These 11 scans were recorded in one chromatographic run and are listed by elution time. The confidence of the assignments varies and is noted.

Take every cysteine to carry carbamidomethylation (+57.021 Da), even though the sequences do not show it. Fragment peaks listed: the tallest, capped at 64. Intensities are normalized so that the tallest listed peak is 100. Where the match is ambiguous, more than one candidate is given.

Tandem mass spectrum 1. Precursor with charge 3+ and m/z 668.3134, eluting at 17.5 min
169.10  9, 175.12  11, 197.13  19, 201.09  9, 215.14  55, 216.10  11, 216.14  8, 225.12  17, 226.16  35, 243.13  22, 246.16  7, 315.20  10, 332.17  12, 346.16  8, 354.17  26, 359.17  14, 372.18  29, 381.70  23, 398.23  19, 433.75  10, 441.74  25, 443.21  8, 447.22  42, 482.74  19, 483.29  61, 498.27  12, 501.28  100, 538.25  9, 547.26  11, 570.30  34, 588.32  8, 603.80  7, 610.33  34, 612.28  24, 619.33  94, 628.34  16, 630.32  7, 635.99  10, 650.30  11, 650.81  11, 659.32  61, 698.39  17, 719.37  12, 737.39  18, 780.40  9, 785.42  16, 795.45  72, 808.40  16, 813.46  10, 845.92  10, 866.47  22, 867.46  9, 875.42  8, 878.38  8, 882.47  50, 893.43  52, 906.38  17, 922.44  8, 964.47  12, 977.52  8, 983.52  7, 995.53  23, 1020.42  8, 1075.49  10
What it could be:
- N[Deamidated]S[Phospho]RPSSPVNTPSSQPPAAK (0.65)
Ion assignments:
y5 483.29
y7 698.39
y8 785.42
y9 882.47
y9^2+ 441.74
y10 983.52
b8 906.38
b9 1020.42
b6-H3PO4 612.28
b8-H3PO4 808.40
b9-H3PO4 922.44
a8 878.38

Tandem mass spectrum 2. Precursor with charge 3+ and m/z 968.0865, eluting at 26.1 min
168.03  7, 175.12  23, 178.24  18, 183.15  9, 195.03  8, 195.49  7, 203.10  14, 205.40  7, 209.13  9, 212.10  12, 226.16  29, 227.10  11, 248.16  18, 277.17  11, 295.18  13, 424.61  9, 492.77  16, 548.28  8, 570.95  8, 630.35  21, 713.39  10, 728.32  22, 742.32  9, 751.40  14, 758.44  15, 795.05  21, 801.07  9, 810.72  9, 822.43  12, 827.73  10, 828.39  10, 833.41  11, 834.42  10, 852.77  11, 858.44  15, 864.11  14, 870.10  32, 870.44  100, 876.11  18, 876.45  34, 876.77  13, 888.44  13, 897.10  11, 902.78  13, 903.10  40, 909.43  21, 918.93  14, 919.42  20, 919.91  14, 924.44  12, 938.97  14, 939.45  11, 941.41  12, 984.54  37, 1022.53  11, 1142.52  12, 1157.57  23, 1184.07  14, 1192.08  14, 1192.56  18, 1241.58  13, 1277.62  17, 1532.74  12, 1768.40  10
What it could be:
- KPS[Phospho]GGS[Phospho]S[Phospho]KGTSRPGTPSAEAASTSSTLR (0.60)
Ion assignments:
y1 175.12
y7 751.40
y8 822.43
y10 1022.53
y13 1277.62
y16 1532.74
y18^2+ 888.44
y19^2+ 938.97
b2 226.16
y9-NH3 876.45
b2-NH3 209.13
b3-H3PO4 295.18

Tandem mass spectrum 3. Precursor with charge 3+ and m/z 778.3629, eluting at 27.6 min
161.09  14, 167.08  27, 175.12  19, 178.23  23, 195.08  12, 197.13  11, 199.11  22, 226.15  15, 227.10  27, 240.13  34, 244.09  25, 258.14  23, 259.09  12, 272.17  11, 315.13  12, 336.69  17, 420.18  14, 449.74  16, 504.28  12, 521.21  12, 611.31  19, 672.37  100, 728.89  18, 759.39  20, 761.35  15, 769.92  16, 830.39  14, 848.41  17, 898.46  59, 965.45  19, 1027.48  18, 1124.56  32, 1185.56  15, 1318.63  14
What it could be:
- TSNSVEKT[Phospho]PSPPEPEPAGTAQK with an M+1 precursor (0.30)
- TSNSVEKTPS[Phospho]PPEPEPAGTAQK with an M+1 precursor (0.30)
- TSNS[Phospho]VEKTPSPPEPEPAGTAQK with an M+1 precursor (0.10)
- TS[Phospho]NSVEKTPSPPEPEPAGTAQK with an M+1 precursor (0.10)
Positional isomers that this scan does not fully resolve.
Ion assignments, taking the likeliest candidate:
y5 504.28
y7 672.37
y7^2+ 336.69
y9 898.46
y9^2+ 449.74
y11 1124.56
y12^2+ 611.31
y2-NH3 258.14
b16-H3PO4^2+ 830.39
a2 161.09
int PE-CO 199.11
int PE 227.10

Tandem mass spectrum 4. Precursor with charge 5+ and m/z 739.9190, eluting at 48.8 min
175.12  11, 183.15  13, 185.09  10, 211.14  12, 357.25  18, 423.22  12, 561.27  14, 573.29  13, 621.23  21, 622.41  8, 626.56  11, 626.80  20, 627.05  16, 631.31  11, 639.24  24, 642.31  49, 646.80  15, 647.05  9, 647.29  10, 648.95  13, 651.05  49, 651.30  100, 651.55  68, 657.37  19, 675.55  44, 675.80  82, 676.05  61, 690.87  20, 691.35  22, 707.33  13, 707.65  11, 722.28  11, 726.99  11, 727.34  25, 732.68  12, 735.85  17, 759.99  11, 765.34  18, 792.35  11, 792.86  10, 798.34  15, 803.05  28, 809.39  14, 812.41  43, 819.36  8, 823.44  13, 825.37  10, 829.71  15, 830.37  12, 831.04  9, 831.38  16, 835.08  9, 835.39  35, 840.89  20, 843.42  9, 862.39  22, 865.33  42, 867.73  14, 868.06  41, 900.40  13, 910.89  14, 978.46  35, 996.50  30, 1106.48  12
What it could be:
- EDAHADPEIQPMKEDDGTFGEYS[Phospho]DAEDHKPLK with an M+1 precursor (0.45)
- EDAHADPEIQPMKEDDGTFGEY[Phospho]SDAEDHKPLK with an M+1 precursor (0.10)
Positional isomers that this scan does not fully resolve.
Ion assignments, taking the likeliest candidate:
y3 357.25
y5 622.41
b6 639.24
b8 865.33
b10 1106.48
y12-H3PO4^2+ 707.33
y13-H3PO4^2+ 735.85
y14-H3PO4^2+ 809.39
b6-H2O 621.23

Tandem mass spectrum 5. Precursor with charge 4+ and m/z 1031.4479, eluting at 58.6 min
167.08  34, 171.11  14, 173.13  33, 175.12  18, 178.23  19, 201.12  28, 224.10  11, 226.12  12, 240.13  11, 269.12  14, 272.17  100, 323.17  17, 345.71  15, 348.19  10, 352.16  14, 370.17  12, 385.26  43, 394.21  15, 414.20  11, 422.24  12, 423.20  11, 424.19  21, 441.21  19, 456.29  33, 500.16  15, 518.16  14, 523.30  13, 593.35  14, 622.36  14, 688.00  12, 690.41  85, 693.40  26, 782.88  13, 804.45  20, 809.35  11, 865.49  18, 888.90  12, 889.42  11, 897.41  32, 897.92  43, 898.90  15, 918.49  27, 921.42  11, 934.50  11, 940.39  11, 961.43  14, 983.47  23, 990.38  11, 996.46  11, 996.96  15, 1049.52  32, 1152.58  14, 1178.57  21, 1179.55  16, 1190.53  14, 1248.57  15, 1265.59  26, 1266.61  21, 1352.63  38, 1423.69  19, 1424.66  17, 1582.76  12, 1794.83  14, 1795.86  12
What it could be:
- TVVGPS[Phospho]VAPGNTAPS[Phospho]PS[Phospho]SPTSPTPDGTASSEMNNPHAIPR (0.15)
- TVVGPSVAPGNT[Phospho]APS[Phospho]PSS[Phospho]PTSPTPDGTASSEMNNPHAIPR (0.15)
- TVVGPSVAPGNT[Phospho]APS[Phospho]PSSPTS[Phospho]PTPDGTASSEMNNPHAIPR (0.10)
- TVVGPS[Phospho]VAPGNT[Phospho]APS[Phospho]PSSPTSPTPDGTASSEMNNPHAIPR (0.10)
Positional isomers that this scan does not fully resolve.
Ion assignments, taking the likeliest candidate:
y1 175.12
y2 272.17
y3 385.26
y4 456.29
y5 593.35
y6 690.41
y6^2+ 345.71
y7 804.45
y8 918.49
y9 1049.52
y10 1178.57
y11 1265.59
y12 1352.63
y13 1423.69
y17^2+ 897.41
y19^2+ 996.46
b2 201.12
y7-NH3^2+ 394.21
y11-NH3 1248.57
y15-NH3^2+ 782.88
y17-NH3^2+ 888.90
b7-H3PO4 622.36
b8-H3PO4 693.40
a2 173.13
int VA 171.11
int APG 226.12
int PGN 269.12
int PGNT 370.17
int PGNTA 441.21
y17^2+ iso1 897.92
y19^2+ iso1 996.96

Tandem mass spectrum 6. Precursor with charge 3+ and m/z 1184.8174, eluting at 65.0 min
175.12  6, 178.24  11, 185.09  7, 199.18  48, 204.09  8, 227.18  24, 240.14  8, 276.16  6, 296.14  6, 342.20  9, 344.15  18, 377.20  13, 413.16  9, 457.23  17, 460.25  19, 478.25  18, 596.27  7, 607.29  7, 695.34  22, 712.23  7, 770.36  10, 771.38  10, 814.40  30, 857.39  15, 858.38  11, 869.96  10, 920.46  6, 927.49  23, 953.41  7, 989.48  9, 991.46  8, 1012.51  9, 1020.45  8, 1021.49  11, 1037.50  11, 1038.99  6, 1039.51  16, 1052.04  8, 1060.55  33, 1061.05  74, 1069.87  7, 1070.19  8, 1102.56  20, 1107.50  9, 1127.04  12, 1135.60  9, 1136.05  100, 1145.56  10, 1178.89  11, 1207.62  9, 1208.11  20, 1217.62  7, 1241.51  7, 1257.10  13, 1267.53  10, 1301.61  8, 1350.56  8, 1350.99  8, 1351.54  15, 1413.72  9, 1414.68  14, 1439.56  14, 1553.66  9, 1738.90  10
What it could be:
- LLDDISNGYDDTEDGGHT[Phospho]LGDCSYSYETTEK with an M+2 precursor (0.35)
- LLDDISNGY[Phospho]DDTEDGGHTLGDCSYSYETTEK with an M+2 precursor (0.25)
- LLDDISNGYDDT[Phospho]EDGGHTLGDCSYSYETTEK with an M+2 precursor (0.15)
- LLDDIS[Phospho]NGYDDTEDGGHTLGDCSYSYETTEK with an M+2 precursor (0.15)
Positional isomers that this scan does not fully resolve.
Ion assignments, taking the likeliest candidate:
y2 276.16
y3 377.20
y4 478.25
y5 607.29
y6 770.36
y7 857.39
y8 1020.45
y10 1267.53
y12 1439.56
b2 227.18
b3 342.20
b4 457.23
b7 771.38
a2 199.18
int LDD 344.15

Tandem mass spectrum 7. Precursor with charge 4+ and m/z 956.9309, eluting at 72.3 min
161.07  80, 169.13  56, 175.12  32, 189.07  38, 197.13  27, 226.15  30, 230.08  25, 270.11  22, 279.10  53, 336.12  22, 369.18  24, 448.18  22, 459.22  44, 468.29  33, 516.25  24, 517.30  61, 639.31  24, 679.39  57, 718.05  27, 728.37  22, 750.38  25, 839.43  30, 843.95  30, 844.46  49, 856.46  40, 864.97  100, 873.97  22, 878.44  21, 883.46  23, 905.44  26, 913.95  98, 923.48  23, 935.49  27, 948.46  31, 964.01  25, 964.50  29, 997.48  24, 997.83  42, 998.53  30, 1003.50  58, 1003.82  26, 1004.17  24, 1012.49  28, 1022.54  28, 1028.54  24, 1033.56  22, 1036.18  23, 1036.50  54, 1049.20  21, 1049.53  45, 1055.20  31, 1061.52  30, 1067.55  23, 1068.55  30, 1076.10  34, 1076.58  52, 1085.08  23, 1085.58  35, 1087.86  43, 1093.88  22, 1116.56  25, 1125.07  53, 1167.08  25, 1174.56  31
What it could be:
- GMYDGPVFDLTTT[Phospho]PKGGT[Phospho]PAGSTRGS[Phospho]PTRPNPPVR (0.25)
- GMYDGPVFDLT[Phospho]TTPKGGT[Phospho]PAGSTRGS[Phospho]PTRPNPPVR (0.10)
- GMYDGPVFDLTT[Phospho]TPKGGT[Phospho]PAGSTRGS[Phospho]PTRPNPPVR (0.05)
- GMYDGPVFDLTTT[Phospho]PKGGT[Phospho]PAGS[Phospho]TRGSPTRPNPPVR (0.05)
Positional isomers that this scan does not fully resolve.
Ion assignments, taking the likeliest candidate:
y1 175.12
y4 468.29
y6 679.39
y9^2+ 517.30
y17^2+ 913.95
b2 189.07
y17-H3PO4^2+ 864.97
y17-NH3^2+ 905.44
y20-H3PO4^2+ 1012.49
y22-H3PO4^2+ 1125.07
a2 161.07
int DGP 270.11
int YDG 336.12
int DGPV 369.18
int PVFD 459.22

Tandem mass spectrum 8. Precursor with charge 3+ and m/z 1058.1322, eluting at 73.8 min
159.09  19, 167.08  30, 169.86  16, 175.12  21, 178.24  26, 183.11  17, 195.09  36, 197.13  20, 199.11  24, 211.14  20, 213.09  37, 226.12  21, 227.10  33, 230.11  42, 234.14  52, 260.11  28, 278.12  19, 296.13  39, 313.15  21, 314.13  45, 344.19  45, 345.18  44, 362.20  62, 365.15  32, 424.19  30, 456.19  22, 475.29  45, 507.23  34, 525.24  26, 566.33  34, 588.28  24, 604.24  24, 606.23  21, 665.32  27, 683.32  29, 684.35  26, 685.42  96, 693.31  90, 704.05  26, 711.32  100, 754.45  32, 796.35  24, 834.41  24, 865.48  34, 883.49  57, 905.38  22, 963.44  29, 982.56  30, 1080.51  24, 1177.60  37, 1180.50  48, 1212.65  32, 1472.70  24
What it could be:
- GHTQTWPDTSS[Phospho]PEVMQTQVES[Phospho]PLLQSK with an M+1 precursor (0.45)
- GHTQTWPDTSSPEVMQT[Phospho]QVES[Phospho]PLLQSK with an M+1 precursor (0.20)
- GHTQTWPDTS[Phospho]SPEVMQTQVES[Phospho]PLLQSK with an M+1 precursor (0.20)
- GHTQTWPDT[Phospho]SSPEVMQTQVES[Phospho]PLLQSK with an M+1 precursor (0.15)
Positional isomers that this scan does not fully resolve.
Ion assignments, taking the likeliest candidate:
y2 234.14
y3 362.20
y4 475.29
y6 685.42
y14^2+ 834.41
b2 195.09
b4 424.19
b5 525.24
b6 711.32
y3-H2O 344.19
y3-NH3 345.18
y7-H3PO4 754.45
y8-H3PO4 883.49
y8-H2O 963.44
y9-H3PO4 982.56
b5-H2O 507.23
b6-H2O 693.31
b8-H2O 905.38
b11-H3PO4 1180.50
int PE-CO 199.11
int PL 211.14
int PD 213.09
int PE 227.10
int TQ 230.11
int MQ 260.11
int PDT 314.13
immonium W 159.09

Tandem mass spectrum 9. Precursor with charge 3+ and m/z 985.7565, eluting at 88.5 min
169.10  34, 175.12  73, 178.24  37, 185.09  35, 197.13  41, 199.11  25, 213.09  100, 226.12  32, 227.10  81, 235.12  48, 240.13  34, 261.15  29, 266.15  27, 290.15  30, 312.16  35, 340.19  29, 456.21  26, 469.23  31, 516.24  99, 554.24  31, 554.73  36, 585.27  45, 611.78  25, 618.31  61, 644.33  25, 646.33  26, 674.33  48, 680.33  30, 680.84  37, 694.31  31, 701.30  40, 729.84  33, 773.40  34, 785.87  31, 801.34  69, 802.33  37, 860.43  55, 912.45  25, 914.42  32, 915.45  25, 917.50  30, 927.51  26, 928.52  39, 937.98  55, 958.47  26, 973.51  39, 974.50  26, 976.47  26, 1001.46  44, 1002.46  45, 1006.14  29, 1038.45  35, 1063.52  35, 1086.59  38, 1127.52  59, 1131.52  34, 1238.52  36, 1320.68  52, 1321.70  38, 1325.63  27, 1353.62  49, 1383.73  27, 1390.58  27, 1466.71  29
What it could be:
- KTTLYFDEEPELEMESLTDS[Phospho]PEDR with an M+1 precursor (0.75)
Ion assignments:
y1 175.12
y2 290.15
y4 516.24
y13^2+ 801.34
b9 1127.52
b11 1353.62
b12 1466.71
b23^2+ 1390.58
y5-H3PO4 585.27
y8-H3PO4 914.42
y9-H3PO4 1001.46
a11 1325.63
int EPEL 469.23
y9-H3PO4 iso1 1002.46

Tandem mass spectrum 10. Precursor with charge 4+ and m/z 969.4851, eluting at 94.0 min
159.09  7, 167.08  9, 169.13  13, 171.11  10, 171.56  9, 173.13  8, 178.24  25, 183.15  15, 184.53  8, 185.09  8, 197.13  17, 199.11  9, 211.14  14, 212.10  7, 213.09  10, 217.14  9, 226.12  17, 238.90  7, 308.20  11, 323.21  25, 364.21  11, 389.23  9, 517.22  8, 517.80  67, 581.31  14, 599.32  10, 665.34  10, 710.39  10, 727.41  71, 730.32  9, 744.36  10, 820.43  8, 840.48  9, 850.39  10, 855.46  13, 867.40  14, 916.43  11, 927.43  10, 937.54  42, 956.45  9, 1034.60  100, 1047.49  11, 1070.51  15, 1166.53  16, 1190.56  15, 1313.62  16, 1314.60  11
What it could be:
- FTSSQTQSPTPPKPPS[Phospho]PSFELGLSNFPPLPGAAGNLK with an M+1 precursor (0.20)
- FTSSQTQSPT[Phospho]PPKPPSPSFELGLSNFPPLPGAAGNLK with an M+1 precursor (0.15)
- FTSSQTQS[Phospho]PTPPKPPSPSFELGLSNFPPLPGAAGNLK with an M+1 precursor (0.05)
- FTSSQTQSPTPPKPPSPSFELGLS[Phospho]NFPPLPGAAGNLK with an M+1 precursor (0.05)
Positional isomers that this scan does not fully resolve.
Ion assignments, taking the likeliest candidate:
y8 727.41
y8^2+ 364.21
y10 937.54
y11 1034.60
y11^2+ 517.80
b8 867.40
y8-NH3 710.39
int SP-H2O 167.08
int LG 171.11
int PL-CO 183.15
int SP 185.09
int PT 199.11
int PL 211.14
int PGA 226.12
int PPL 308.20
int PPK 323.21

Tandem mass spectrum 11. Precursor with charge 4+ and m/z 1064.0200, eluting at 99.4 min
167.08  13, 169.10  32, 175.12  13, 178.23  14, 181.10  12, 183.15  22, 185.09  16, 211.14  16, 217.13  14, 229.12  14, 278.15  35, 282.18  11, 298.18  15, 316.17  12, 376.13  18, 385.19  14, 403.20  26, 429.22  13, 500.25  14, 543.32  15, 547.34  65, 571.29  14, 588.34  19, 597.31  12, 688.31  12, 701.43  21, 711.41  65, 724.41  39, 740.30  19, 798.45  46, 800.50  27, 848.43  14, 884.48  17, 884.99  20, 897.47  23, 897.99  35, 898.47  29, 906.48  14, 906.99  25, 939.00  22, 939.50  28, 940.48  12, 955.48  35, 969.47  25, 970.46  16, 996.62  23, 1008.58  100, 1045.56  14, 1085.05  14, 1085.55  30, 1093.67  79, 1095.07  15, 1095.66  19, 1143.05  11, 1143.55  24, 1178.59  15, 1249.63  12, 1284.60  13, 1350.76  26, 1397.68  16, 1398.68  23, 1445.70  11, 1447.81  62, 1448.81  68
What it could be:
- VECTPTPIAPSMLPAFSPAPPT[Phospho]PPTS[Phospho]PPCPPVVLSAAIAR with an M+1 precursor (0.50)
- VECTPTPIAPSMLPAFS[Phospho]PAPPTPPTS[Phospho]PPCPPVVLSAAIAR with an M+1 precursor (0.25)
Positional isomers that this scan does not fully resolve.
Ion assignments, taking the likeliest candidate:
y1 175.12
y6 588.34
y7 701.43
y8 800.50
y10 996.62
y11 1093.67
y11^2+ 547.34
y13 1350.76
y14 1447.81
y14^2+ 724.41
y18^2+ 955.48
y21^2+ 1143.05
b2 229.12
b9 969.47
b12 1284.60
b13 1397.68
int PIA 282.18
int PAF 316.17
int PPT[Phospho] 376.13
int PAFS 403.20
int PSML 429.22
int PAFSP 500.25
int PAFSPA 571.29
int PIAPSM 597.31
y21^2+ iso1 1143.55
b13 iso1 1398.68
y14 iso1 1448.81

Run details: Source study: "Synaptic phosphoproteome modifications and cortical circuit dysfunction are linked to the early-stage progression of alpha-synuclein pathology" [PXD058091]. Biological source: Mus musculus. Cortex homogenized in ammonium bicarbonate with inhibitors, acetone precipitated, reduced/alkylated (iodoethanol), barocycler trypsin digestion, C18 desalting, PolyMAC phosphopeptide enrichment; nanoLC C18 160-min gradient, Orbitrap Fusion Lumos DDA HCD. Conditions of this sample: strain: C57; material: sensorimotor cortex homogenate; treatment: alpha-synuclein preformed fibrils; time: 3 months post-injection; extract: phosphopeptide enrichment (PolyMAC). The peptides come from proteins digested with trypsin. Fragmentation was carried out by HCD, with Orbitrap Fusion Lumos as the instrument.